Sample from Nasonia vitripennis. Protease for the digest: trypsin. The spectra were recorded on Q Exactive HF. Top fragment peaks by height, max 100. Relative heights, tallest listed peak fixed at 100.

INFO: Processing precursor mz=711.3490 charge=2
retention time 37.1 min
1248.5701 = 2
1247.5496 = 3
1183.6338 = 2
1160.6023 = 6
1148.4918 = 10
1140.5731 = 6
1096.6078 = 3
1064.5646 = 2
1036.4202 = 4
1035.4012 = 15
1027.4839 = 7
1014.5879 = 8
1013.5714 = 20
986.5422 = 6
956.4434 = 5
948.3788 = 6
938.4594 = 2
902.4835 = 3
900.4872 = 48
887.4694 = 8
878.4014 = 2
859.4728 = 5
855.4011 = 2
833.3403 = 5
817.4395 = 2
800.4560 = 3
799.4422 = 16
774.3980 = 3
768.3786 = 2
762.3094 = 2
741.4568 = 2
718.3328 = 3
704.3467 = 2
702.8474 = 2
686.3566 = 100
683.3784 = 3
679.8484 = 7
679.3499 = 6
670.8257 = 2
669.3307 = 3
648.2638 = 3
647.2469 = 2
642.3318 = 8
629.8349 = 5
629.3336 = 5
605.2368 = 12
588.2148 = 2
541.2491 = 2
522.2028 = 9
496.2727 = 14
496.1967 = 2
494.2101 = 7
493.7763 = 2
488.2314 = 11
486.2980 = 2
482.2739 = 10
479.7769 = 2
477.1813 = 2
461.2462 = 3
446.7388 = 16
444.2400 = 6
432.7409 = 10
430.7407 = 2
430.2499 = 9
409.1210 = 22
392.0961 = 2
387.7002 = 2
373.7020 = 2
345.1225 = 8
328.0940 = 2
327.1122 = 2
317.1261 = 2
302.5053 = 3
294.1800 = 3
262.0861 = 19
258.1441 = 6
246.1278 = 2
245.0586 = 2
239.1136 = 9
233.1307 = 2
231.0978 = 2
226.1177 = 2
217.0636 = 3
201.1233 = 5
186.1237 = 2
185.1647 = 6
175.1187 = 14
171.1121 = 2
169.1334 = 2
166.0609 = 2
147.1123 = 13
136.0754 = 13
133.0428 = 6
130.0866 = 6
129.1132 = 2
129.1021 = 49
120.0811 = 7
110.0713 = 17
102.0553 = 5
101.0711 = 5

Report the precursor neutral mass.
Result 1420.683 Da; calc: (m/z − 1.00728) × 2.

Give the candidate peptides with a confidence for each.
M[+15.9949]NM[+15.9949]ITIPQQASR
Confidence: 99%

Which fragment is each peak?
- 175.1187: y_1+
- 461.2462: y_4+
- 686.3566: y_6+
- 799.4422: y_7+
- 900.4872: y_8+
- 1013.5714: y_9+
- 1160.6023: y_10+
- 262.0861: b_2+
- 409.1210: b_3+
- 522.2028: b_4+
- 669.3307: y_6-NH3+
- 1096.6078: y_10-CH4SO+
- 245.0586: b_2-NH3+
- 345.1225: b_3-CH4SO+
- 392.0961: b_3-NH3+
- 605.2368: b_5-H2O+
- 494.2101: a_4+
- 679.3499: prec-CH4SO++
- 101.0711: immonium Q
- 129.1132: immonium R
- 679.8484: prec-CH4SO++ iso1
Probably co-isolated: RKETVC[+57.0215]IVLSDANC[+57.0215]PDEK (3+, m/z 712.01): y_1+ 147.1123, y_4+ 488.2314, y_5+ 648.2638, y_6+ 762.3094, y_7+ 833.3403, b_7+ 887.4694, b_8+ 986.5422, y_9+ 1035.4012, y_10+ 1148.4918, y_11+ 1247.5496